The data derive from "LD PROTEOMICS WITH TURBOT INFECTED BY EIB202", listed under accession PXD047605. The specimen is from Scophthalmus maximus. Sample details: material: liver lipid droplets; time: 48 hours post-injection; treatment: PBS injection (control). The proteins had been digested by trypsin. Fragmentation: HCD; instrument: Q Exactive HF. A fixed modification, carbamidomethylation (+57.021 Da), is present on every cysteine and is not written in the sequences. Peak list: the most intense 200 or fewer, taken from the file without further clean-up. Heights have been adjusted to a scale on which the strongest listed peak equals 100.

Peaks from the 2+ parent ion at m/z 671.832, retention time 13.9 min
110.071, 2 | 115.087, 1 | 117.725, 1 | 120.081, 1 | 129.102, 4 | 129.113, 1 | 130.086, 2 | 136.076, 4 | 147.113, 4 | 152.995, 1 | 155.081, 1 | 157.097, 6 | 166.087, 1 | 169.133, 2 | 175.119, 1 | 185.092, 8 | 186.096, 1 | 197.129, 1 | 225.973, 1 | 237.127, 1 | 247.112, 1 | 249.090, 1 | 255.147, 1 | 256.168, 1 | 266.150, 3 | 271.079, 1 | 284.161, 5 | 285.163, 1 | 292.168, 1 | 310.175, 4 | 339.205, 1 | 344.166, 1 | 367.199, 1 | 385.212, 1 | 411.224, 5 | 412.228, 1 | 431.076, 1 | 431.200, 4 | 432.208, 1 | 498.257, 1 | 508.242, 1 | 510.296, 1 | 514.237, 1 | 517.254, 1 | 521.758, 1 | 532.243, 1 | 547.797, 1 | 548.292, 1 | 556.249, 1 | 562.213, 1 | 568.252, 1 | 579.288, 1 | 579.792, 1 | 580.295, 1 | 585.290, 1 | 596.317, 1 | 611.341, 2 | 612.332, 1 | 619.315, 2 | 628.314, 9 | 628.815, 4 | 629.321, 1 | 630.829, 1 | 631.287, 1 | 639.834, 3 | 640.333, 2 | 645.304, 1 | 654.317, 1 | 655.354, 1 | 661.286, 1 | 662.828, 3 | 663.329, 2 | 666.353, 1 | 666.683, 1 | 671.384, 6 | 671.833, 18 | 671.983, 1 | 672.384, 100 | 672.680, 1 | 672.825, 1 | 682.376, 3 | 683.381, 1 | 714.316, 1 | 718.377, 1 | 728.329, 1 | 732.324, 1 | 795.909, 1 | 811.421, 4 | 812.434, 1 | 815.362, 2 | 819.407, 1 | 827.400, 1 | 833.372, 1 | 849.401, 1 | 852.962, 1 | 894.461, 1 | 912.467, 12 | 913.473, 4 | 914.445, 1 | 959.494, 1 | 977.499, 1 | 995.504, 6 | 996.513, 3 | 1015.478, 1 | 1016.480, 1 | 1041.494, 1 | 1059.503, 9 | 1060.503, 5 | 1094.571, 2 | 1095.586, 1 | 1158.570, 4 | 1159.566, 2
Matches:
  SPVM[+15.9949]TEATVTYK, 0.99
PTMs: oxidation on M4
Elemental formula: C58H95N13O21S
Monoisotopic mass: 1341.6486 Da
Explained intensity: 55%
Cleavages seen: 11 of 11
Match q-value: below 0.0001
Peak identities: 129.102 y1-H2O; 130.086 y1-NH3; 136.076 imm(Y); 147.113 y1; 157.097 a2; 169.133 int(PV-CO); 185.092 b2; 186.096 b2 isotope; 197.129 int(PV); 247.112 int(VM[+15.9949]); 249.090 int(M[+15.9949]T); 256.168 a3; 266.150 b3-H2O; 284.161 b3; 285.163 b3 isotope; 292.168 y2-H2O; 310.175 y2; 344.166 int(PVM[+15.9949]); 367.199 b4-CH4SO; 411.224 y3; 412.228 y3 isotope; 431.200 b4; 510.296 y4; 514.237 b5-H2O; 532.243 b5; 579.792 y10++; 580.295 y10++ isotope; 596.317 y11-CH4SO++; 611.341 y5; 619.315 y11-H2O++; 628.314 y11++; 628.815 y11++ isotope; 629.321 y11++ 2nd isotope; 639.834 parent-CH4SO++; 640.333 parent-CH4SO++ isotope; 661.286 b6; 662.828 parent-H2O++; 663.329 parent-H2O++ isotope; 671.833 parent++; 682.376 y6; 683.381 y6 isotope; 714.316 b7-H2O; 732.324 b7; 811.421 y7; 815.362 b8-H2O; 833.372 b8; 894.461 y8-H2O; 912.467 y8; 913.473 y8 isotope; 995.504 y9-CH4SO; 996.513 y9-CH4SO isotope; 1015.478 b10-H2O; 1016.480 b10-H2O isotope; 1041.494 y9-H2O; 1059.503 y9; 1060.503 y9 isotope; 1094.571 y10-CH4SO; 1158.570 y10; 1159.566 y10 isotope